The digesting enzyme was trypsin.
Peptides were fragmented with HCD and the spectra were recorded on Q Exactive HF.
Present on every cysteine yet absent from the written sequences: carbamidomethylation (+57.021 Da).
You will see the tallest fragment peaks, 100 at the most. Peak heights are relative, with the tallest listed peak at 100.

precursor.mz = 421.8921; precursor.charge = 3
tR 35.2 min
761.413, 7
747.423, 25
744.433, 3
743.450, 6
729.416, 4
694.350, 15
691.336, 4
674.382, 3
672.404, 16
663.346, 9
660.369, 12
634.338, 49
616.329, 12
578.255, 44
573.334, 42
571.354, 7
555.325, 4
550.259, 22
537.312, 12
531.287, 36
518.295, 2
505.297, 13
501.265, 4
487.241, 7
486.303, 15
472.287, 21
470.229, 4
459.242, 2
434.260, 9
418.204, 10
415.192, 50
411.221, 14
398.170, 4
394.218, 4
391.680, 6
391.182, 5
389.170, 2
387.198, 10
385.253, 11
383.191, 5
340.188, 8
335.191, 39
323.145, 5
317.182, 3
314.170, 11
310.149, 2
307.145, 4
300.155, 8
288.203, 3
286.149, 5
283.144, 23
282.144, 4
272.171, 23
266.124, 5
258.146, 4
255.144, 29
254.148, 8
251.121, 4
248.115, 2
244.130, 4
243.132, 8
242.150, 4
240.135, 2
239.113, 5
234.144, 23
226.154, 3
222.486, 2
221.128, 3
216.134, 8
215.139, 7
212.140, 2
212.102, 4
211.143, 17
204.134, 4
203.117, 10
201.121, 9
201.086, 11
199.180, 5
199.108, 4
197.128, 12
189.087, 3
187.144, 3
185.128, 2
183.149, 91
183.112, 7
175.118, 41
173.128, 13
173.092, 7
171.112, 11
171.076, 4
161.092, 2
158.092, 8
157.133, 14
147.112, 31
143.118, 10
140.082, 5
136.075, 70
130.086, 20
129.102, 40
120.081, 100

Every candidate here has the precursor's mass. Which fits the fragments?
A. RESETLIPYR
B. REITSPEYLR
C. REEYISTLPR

(C)

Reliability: 0.99
Explained peaks: y1 = 175.118; y2 = 272.171; y3 = 385.253; y4 = 486.303; y5 = 573.334; b2 = 286.149; b3 = 415.192; b4 = 578.255; b5 = 691.336; y1-NH3 = 158.092; y2-NH3 = 255.144; y5-H2O = 555.325; b3-NH3 = 398.170; a3 = 387.198; a4 = 550.259; a5 = 663.346; imm. Y = 136.075